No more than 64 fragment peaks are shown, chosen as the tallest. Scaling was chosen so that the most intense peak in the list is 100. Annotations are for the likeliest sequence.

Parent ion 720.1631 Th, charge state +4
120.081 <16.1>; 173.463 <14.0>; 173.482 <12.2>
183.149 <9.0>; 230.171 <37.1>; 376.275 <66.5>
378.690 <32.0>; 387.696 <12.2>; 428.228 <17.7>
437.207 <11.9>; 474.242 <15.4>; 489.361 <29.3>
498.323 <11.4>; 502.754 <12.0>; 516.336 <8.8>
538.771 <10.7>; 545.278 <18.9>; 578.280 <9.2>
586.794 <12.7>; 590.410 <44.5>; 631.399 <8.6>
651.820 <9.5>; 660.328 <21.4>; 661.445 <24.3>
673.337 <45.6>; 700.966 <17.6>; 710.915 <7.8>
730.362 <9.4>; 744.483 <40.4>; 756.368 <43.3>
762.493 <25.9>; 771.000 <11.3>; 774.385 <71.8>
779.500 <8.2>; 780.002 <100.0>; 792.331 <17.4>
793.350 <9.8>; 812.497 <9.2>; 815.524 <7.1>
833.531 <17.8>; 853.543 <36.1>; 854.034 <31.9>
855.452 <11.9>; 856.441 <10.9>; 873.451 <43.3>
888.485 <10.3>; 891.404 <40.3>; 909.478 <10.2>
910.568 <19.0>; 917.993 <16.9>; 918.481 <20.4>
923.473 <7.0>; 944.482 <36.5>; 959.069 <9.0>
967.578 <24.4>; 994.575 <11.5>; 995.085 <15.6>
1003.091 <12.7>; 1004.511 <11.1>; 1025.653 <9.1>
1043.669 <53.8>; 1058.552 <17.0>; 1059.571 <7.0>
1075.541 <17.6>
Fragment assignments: imm(F) = 120.081, whole tag = 230.171, y1 = 376.275, b2 = 474.242, y2 = 489.361, int. ASK[+229.1629]-H2O = 498.323, int. ASK[+229.1629] = 516.336, b3 = 545.278, y3 = 590.410, y4 = 661.445, b4 = 673.337, y9²⁺ = 700.966, y10²⁺ = 744.483, b5-H2O = 756.368, y5 = 762.493, y11-H2O²⁺ = 771.000, b5 = 774.385, y11²⁺ = 780.002, y6-H2O = 815.524, y6 = 833.531, y12²⁺ = 853.543, b6 = 873.451, b13-NH3²⁺ = 909.478, b13²⁺ = 917.993, b7 = 944.482, y14-NH3²⁺ = 959.069, y14²⁺ = 967.578, y15²⁺ = 1003.091, y8-H2O = 1025.653, y8 = 1043.669
Plausible peptides:
1. [+229.1629]-EDAQTVANNFASK[+229.1629]PLATATIK[+229.1629] [99%]
Modifications: a TMT 6/10/11-plex tag on the N-terminus, a TMT 6/10/11-plex tag on K13 and a TMT 6/10/11-plex tag on K21
Elemental formula: C119[13C]12H216N29[15N]3O39
Theoretical neutral mass: 2876.6216 Da
Precursor error: +0.6 ppm
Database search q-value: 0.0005
Observed mass: 2876.623 Da
Residues the ladder does not order: E1-D2, P14-L15

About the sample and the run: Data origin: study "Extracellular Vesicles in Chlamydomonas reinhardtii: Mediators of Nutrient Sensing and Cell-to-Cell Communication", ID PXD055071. The sample was sourced from Chlamydomonas reinhardtii. Sample conditions: material: extracellular vesicles from culture medium. Cleaved with trypsin. Acquisition: HCD on Orbitrap Fusion.